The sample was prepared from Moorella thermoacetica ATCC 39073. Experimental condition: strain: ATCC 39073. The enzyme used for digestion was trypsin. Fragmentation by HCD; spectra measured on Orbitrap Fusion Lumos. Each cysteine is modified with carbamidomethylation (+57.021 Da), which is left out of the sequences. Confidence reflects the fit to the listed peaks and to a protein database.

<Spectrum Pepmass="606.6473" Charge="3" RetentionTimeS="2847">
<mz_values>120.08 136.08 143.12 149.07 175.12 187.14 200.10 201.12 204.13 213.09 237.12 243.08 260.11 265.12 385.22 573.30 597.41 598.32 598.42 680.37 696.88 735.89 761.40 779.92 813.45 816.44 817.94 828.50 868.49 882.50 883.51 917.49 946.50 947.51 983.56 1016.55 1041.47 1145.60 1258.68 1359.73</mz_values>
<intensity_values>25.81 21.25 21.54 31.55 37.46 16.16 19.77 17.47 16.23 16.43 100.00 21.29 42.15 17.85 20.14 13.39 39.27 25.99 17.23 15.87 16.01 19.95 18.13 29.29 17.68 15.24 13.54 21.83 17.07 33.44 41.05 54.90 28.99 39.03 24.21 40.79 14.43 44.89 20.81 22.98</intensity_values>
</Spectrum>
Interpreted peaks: 204.13: y2 +GK | 816.44: y7 | 917.49: y8 +T | 1016.55: y9 +V | 1145.60: y10 +E | 573.30: y10²⁺ | 1258.68: y11 +L | 1359.73: y12 +T | 680.37: y12²⁺ | 779.92: y14²⁺ +AQ | 260.11: b2 +MQ | 735.89: y13-NH3²⁺ | 243.08: b2-NH3
Ranking:
* MQAQTLEVTMRPEVGK | 99%
PTMs: none | Intensity explained: 33% | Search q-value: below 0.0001 | Precursor neutral mass: 1816.920 Da | Stretches of unproven order: M1-Q2, A3-Q4, M10-V14, G15-K16